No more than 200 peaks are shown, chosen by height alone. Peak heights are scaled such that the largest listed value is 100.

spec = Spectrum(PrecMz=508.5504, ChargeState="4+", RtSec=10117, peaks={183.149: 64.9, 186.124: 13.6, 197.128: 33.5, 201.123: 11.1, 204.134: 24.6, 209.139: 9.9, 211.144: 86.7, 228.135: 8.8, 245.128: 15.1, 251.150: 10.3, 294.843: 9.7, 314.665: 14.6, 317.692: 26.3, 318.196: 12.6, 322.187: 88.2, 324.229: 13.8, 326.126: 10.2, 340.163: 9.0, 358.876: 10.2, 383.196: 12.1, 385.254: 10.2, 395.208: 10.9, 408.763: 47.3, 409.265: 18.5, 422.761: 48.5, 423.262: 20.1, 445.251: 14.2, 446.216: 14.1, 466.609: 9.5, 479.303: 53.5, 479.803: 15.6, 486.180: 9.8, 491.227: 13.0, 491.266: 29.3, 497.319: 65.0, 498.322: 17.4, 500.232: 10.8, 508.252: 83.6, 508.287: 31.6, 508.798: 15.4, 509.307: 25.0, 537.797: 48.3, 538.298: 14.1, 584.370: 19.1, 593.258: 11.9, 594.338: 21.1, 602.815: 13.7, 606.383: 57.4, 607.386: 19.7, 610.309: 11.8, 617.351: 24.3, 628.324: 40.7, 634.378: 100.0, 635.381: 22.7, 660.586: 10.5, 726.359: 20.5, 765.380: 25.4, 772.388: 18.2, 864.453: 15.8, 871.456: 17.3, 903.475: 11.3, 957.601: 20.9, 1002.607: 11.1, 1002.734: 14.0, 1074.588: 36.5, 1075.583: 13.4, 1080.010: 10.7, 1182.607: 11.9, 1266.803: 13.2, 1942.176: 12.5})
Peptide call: RILNHPLIPLVHHGMVGK - very strong, 99%
PTMs: none | Formula: C93H155N29O20S | Explained intensity: 61% | Cleavages seen: 9 of 17 | From protein: Bacteriochlorophyll a protein (fmoA, Q46393) | Position in protein: 286-303 | Organism: Chlorobaculum tepidum | Stretches of unproven order: R1-N4, P6-L7, P9-L10, G14-V16, G17-K18
Annotation: 204.134 y2, 491.266 y5, 628.324 y6, 314.665 y6++, 765.380 y7, 383.196 y7++, 864.453 y8, 1074.588 y10, 537.797 y10++, 594.338 y11++, 466.609 y13+++, 497.319 b4, 634.378 b5, 317.692 b5++, 422.761 b7++, 957.601 b8, 479.303 b8++, 584.370 b10++, 1266.803 b11, 186.124 y2-H2O, 617.351 b5-NH3, 606.383 a5, 183.149 int(PL-CO), 211.144 int(PL), 228.135 int(LN), 324.229 int(PLI), 326.126 int(HGM), 318.196 b5++ isotope, 423.262 b7++ isotope, 479.803 b8++ isotope, 498.322 b4 isotope, 538.298 y10++ isotope, 607.386 a5 isotope, 635.381 b5 isotope, 1075.583 y10 isotope

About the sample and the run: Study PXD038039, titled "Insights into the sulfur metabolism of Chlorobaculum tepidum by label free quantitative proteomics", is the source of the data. The material is from Chlorobaculum tepidum TLS. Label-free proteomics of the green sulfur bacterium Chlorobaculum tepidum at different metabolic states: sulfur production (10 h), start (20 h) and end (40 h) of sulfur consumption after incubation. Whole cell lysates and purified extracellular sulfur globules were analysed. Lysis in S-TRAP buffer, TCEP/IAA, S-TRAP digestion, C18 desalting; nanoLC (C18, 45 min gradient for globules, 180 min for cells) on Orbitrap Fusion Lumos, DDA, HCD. Experimental condition: material: whole cell lysate; time: 20 hours post incubation. Enzyme used for proteolysis: trypsin. Fragmentation was done with HCD.